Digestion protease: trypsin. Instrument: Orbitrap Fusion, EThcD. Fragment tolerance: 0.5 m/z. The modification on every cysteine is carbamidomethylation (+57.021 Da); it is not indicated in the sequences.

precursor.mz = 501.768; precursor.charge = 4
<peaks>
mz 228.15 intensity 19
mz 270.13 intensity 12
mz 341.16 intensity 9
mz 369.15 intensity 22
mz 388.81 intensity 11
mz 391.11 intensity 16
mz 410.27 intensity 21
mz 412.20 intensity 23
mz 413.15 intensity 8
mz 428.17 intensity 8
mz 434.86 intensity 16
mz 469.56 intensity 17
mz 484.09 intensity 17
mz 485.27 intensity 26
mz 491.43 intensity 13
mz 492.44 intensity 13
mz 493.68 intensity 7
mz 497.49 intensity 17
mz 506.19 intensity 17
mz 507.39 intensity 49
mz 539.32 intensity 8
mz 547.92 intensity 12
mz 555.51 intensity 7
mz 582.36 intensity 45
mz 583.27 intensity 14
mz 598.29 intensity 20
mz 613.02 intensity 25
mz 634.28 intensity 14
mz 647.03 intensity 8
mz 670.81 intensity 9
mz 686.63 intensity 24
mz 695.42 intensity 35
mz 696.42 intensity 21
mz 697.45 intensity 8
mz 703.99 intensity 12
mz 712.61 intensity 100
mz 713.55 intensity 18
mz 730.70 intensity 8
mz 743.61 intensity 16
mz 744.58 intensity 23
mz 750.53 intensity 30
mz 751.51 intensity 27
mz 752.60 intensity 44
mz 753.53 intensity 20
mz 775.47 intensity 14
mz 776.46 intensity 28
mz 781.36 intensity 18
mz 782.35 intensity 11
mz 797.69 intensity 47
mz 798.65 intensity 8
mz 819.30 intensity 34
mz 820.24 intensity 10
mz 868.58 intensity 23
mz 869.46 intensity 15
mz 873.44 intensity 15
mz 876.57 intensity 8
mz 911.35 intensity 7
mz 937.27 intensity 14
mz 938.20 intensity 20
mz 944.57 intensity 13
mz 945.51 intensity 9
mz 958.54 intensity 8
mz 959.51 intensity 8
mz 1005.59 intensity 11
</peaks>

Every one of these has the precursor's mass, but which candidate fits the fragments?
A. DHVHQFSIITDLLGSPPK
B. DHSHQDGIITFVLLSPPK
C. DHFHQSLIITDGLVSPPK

Answer: A

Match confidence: 99%
Labelled peaks: {"341.16": "y3", "428.17": "y4", "485.27": "y5", "876.57": "y16²⁺", "228.15": "z2", "412.20": "z4", "582.36": "z6", "695.42": "z7", "911.35": "z9", "613.02": "z12²⁺", "686.63": "z13²⁺", "750.53": "z14²⁺", "819.30": "z15²⁺", "937.27": "z17²⁺", "539.32": "b9²⁺", "703.99": "b12²⁺", "507.39": "b13³⁺", "270.13": "c2", "369.15": "c3", "506.19": "c4", "634.28": "c5", "781.36": "c6", "547.92": "c9²⁺", "712.61": "c12²⁺", "797.69": "c14²⁺", "938.20": "c17²⁺", "598.29": "y6 or c10²⁺"}